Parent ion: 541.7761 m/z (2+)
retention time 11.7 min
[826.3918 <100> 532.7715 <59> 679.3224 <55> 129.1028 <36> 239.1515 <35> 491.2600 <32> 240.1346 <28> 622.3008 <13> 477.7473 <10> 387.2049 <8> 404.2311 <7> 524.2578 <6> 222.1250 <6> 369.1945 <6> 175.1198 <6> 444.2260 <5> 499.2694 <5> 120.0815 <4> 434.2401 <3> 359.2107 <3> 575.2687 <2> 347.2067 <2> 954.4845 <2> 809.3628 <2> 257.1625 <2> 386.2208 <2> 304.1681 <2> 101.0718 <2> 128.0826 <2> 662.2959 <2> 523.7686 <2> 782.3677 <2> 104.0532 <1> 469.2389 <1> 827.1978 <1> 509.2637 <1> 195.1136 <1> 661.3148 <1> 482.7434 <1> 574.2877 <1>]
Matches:
1. QKFGMGSTAR	high, 99%
PTMs: none
Formula: C45H75N15O14S
Calculated mass: 1081.5339 Da
Precursor mass error: +3.5 ppm
Share of listed intensity explained: 84%
Cleavages seen: 8 of 9
Observed mass: 1081.538 Da
Peak labels: a1 at 101.0718; imm. M at 104.0532; imm. F at 120.0815; y1 at 175.1198; b2-H2O at 239.1515; b2-NH3 at 240.1346; b2 at 257.1625; y3 at 347.2067; b3-H2O at 386.2208; b3-NH3 at 387.2049; b3 at 404.2311; y4 at 434.2401; b4-NH3 at 444.2260; y9-NH3++ at 469.2389; y9++ at 477.7473; y5 at 491.2600; precursor-H2O++ at 532.7715; b5-H2O at 574.2877; b5-NH3 at 575.2687; y6 at 622.3008; y7-H2O at 661.3148; y7-NH3 at 662.2959; y7 at 679.3224; y8-NH3 at 809.3628; y8 at 826.3918; y9 at 954.4845

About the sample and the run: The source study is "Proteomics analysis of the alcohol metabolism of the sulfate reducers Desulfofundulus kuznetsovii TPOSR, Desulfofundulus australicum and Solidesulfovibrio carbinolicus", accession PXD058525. The protease used was trypsin. The mass spectrometer used was Orbitrap Exploris 480, with HCD as the fragmentation method.